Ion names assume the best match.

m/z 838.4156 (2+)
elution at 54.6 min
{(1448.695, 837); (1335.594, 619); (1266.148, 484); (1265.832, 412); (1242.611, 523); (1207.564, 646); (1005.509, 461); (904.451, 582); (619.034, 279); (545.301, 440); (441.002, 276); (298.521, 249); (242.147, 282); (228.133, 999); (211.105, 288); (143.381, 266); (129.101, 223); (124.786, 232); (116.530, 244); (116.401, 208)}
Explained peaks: 545.30 is y4, 904.45 is y7, 1005.51 is y8, 1207.56 is y10, 1335.59 is y11, 1448.70 is y12, 228.13 is b2, 211.11 is b2-NH3, 242.15 is int(QL)
Call: VQLQSDTPFDQEIR (confidence 90%)
Mods: none
Theoretical neutral mass: 1674.8213 Da
Mass error: -2.8 ppm
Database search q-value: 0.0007
Precursor neutral mass: 1674.817 Da
Residues the ladder does not order: V1-Q2, S5-D6, P8-D10, Q11-R14

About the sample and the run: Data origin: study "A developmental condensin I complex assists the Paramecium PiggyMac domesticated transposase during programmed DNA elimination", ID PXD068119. Taxonomy: Paramecium tetraurelia. Protease for the digest: trypsin. What were the spectra measured on? timsTOF Pro 2.